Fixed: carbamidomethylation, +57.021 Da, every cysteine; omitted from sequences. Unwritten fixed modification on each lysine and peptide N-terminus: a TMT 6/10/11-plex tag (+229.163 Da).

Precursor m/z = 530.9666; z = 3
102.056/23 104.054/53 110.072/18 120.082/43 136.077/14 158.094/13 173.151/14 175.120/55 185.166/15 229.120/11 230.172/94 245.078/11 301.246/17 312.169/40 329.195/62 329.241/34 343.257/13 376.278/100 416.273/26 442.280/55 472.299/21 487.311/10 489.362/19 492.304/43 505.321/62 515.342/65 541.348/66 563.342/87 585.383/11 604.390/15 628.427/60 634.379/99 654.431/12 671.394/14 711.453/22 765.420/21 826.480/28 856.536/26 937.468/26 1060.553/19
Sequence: VYAAMN[+0.9840]GLVLPGR (prob. 99%)
PTMs: deamidation on N6 | Precursor mass error: -1.4 ppm | Matched intensity: 58% | Bonds covered: 11 of 12 | Species: Cupriavidus necator | Neutral mass: 1589.878 Da | Order taken from the database: P11-G12
Matched peaks: [(175.120, "y1"), (329.195, "y3"), (442.280, "y4"), (541.348, "y5"), (654.431, "y6"), (711.453, "y7"), (826.480, "y8"), (329.241, "b1"), (492.304, "b2"), (563.342, "b3"), (634.379, "b4"), (765.420, "b5"), (937.468, "b7"), (158.094, "y1-17"), (312.169, "y3-17"), (301.246, "a1"), (104.054, "immonium M"), (136.077, "immonium Y"), (230.172, "cleaved tag")]

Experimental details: Biological source: Cupriavidus necator H16. Recorded for this sample: strain: H16; material: cells. Digest: trypsin. Source instrument: Q Exactive. The software merged each recognised isotope cluster into one peak at charge 1.